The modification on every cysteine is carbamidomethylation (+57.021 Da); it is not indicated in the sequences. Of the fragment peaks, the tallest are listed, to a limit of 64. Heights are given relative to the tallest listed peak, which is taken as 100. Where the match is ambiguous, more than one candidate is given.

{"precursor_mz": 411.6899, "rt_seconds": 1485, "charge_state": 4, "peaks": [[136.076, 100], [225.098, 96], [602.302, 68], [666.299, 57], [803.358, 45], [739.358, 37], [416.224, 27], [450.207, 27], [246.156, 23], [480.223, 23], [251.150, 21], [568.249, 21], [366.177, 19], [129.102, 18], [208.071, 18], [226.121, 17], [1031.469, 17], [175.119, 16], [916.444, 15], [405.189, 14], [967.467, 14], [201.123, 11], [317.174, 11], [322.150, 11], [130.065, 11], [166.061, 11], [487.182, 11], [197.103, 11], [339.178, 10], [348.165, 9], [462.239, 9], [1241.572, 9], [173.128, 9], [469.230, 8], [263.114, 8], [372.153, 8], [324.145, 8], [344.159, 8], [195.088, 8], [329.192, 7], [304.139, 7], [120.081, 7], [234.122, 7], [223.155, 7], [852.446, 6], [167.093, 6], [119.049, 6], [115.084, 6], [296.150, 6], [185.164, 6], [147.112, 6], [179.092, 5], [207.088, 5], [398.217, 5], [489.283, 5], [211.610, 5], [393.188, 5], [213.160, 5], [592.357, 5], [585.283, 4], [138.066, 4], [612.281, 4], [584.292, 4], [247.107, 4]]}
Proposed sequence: SHPQYDLHWSM[+15.9949]AR
ID confidence: 99%
Mods: oxidation on M11; Elemental formula: C72H102N22O21S; Theoretical neutral mass: 1642.7311 Da; Intensity explained: 68%; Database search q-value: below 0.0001; Protein: Cystathionine beta-lyase (SMACR_01824, A0A8S9A3J4); Location: 320-332; Species: Sordaria macrospora; Residues the ladder does not order: S1-H2
Peak labels:
- 136.076: imm(Y)
- 175.119: y1
- 197.103: a2
- 207.088: b2-H2O
- 223.155: internal-LH-CO
- 225.098: b2
- 246.156: y2
- 251.150: internal-LH
- 296.150: internal-HW-CO
- 304.139: b3-H2O
- 322.150: b3
- 324.145: internal-HW
- 329.192: y3-CH4SO
- 366.177: internal-DLH
- 393.188: y3
- 416.224: y4-CH4SO
- 450.207: b4
- 480.223: y4
- 602.302: y5-CH4SO
- 666.299: y5
- 739.358: y6-CH4SO
- 803.358: y6
- 852.446: y7-CH4SO
- 916.444: y7
- 967.467: y8-CH4SO
- 1031.469: y8

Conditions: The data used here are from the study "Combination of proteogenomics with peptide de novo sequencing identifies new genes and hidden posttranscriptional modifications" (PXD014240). The biological source of the sample is Sordaria macrospora. Conditions of this sample: strain: R19027 (wild type); genotype: wild type; genome: PRJNA391581; material: mycelium; time: 7 days; medium: BMM liquid medium; method: trypsin digestion, pH 8. Digest: trypsin.